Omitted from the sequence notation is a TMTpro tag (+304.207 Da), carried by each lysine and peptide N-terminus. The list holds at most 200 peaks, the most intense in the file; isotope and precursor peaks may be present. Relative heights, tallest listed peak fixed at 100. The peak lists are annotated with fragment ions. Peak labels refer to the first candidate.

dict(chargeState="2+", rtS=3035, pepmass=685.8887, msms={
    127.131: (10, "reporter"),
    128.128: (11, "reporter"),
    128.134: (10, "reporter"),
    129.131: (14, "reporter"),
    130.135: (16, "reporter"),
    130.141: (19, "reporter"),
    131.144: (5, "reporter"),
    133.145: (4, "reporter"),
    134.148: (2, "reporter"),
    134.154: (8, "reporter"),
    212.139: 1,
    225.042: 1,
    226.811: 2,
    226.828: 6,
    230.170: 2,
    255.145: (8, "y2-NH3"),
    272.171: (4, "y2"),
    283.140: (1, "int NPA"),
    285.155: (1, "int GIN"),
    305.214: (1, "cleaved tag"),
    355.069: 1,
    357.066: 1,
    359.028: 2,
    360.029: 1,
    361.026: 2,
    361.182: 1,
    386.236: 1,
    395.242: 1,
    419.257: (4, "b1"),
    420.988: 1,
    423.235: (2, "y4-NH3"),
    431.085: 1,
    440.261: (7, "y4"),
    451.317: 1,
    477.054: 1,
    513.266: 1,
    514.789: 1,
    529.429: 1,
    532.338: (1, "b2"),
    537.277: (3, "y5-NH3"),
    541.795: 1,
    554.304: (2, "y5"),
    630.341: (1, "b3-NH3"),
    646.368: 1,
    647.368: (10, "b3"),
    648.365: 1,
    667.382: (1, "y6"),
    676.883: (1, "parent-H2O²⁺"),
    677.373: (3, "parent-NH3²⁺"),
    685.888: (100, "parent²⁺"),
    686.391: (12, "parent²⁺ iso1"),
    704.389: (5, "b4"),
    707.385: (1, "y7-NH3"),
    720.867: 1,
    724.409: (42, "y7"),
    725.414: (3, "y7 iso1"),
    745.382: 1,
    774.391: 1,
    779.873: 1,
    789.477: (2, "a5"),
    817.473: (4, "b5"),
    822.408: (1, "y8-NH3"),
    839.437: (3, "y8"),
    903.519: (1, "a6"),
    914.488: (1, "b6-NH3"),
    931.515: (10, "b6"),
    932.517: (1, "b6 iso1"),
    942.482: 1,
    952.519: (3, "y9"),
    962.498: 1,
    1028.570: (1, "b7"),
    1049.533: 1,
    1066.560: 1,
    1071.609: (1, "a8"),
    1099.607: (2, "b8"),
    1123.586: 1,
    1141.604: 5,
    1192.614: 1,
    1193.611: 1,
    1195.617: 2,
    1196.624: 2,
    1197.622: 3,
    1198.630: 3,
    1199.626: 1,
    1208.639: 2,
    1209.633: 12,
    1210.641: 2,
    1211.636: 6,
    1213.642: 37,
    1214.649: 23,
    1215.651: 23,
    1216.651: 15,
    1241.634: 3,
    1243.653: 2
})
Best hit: NLDGINPAPR
P(correct): 99%
Modified residues: only the fixed ones; Chemical formula: C53[13C]7H100N16[15N]2O18; Calculated mass: 1369.7639 Da; Share of listed intensity explained: 65%; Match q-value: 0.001; Precursor neutral mass: 1369.763 Da; Specificity: one end was not made by the enzyme

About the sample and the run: Proteolysis was carried out with trypsin. Instrument: Orbitrap Fusion Lumos.